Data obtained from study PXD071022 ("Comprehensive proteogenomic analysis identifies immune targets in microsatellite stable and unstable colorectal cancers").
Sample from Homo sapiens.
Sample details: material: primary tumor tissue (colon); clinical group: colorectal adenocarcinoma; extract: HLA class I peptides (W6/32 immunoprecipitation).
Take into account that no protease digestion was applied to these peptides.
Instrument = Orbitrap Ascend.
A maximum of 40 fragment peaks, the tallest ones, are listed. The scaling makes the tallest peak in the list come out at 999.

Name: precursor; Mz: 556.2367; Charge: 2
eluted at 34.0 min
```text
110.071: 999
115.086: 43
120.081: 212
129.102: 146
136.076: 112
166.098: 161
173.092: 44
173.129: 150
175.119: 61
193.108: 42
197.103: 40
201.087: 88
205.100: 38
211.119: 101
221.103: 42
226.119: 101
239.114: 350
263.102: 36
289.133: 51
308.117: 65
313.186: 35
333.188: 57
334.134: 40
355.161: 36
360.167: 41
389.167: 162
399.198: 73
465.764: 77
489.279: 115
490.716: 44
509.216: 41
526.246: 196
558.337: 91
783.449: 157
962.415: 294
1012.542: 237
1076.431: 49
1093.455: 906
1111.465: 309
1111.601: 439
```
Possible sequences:
- HTMSEYGRM, 0.90
Modifications: none
Calculated mass: 1110.4586 Da
Mass error: +0.2 ppm
Matched intensity: 40%
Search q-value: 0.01
Source protein: Syntaxin-18 (STX18, Q9P2W9)
Residues the ladder does not order: H1-T2, M3-E5, Y6-R8
Assigned peaks: 526.246 y4, 239.114 b2, 962.415 b8, 289.133 y2-NH3, 509.216 y4-NH3, 221.103 b2-H2O, 211.119 a2, 1111.465 prec, 110.071 imm. H, 136.076 imm. Y